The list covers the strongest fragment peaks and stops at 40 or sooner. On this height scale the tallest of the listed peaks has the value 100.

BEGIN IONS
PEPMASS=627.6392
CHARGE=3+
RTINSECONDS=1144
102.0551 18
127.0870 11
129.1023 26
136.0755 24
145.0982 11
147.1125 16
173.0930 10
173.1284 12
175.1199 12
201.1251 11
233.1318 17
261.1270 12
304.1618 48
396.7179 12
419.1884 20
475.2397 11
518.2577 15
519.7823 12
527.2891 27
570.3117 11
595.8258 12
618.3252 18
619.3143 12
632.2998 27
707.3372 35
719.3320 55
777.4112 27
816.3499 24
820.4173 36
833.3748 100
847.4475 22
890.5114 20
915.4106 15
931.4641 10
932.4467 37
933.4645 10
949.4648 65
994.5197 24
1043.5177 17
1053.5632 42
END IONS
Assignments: y1 +R = 175.1199 | y2 +E = 304.1618 | y3 +D = 419.1884 | y4 +V = 518.2577 | y5 +N = 632.2998 | y6 +S = 719.3320 | y7 +N = 833.3748 | y8 +V = 932.4467 | b2 +AT = 173.0930 | b7 = 707.3372 | b8 +L = 820.4173 | b9 +E = 949.4648 | b9^2 = 475.2397 | y7-NH3 = 816.3499 | y8-NH3 = 915.4106 | a2 = 145.0982 | immonium E = 102.0551 | immonium Y = 136.0755
Suggested sequence: ATGKEYGLEVNSNVDER
Assignment confidence: 99%
Modified residues: none; Bond coverage: 11 of 16; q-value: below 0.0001; Protein match: Lytic transglycosylase catalytic (Celly_0168, F0RGH8); Taxon: Cellulophaga lytica; Precursor neutral mass: 1879.896 Da; Order taken from the database: A1-T2, G3-G7

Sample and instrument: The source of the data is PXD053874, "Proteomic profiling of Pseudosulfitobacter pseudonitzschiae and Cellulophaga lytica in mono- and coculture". The study's record names Cellulophaga lytica and Pseudosulfitobacter pseudonitzschiae. The sample: material: cells from agar colonies; medium: RMAR agar (1.2% agar). Digestion was done with trypsin. Run on Orbitrap Exploris 480, fragmented with HCD.